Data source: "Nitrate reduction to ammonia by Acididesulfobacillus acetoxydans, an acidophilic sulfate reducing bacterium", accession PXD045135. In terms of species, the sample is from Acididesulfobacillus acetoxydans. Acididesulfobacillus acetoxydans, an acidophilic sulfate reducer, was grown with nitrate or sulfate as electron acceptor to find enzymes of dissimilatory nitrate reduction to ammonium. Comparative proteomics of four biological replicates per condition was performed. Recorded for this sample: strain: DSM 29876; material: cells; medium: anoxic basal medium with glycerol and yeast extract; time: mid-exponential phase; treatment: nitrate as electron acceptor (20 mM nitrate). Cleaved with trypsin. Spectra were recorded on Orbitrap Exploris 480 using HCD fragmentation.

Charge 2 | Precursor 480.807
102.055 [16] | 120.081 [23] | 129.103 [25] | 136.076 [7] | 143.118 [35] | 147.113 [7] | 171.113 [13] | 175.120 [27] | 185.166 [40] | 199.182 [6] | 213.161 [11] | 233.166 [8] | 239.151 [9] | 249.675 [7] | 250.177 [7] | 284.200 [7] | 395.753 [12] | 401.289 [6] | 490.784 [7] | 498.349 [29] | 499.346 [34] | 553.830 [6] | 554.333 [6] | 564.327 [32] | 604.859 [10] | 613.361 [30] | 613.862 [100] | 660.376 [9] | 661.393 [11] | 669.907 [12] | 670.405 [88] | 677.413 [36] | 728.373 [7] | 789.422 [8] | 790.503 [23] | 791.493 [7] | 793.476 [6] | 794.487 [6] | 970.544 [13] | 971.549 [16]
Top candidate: GIILNKFR
Estimated confidence: very high, 98%
Elemental formula: C45H77N13O10
Theoretical neutral mass: 959.5916 Da
Matched intensity: 28%
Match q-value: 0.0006
Species: Acididesulfobacillus acetoxydans
Residues the ladder does not order: G1-I2, N5-F7
Peaks accounted for: 120.081 [immonium F], 143.118 [a2], 171.113 [b2], 175.120 [y1], 284.200 [b3], 395.753 [y6(2+)], 564.327 [y4], 660.376 [y5-NH3], 677.413 [y5], 790.503 [y6]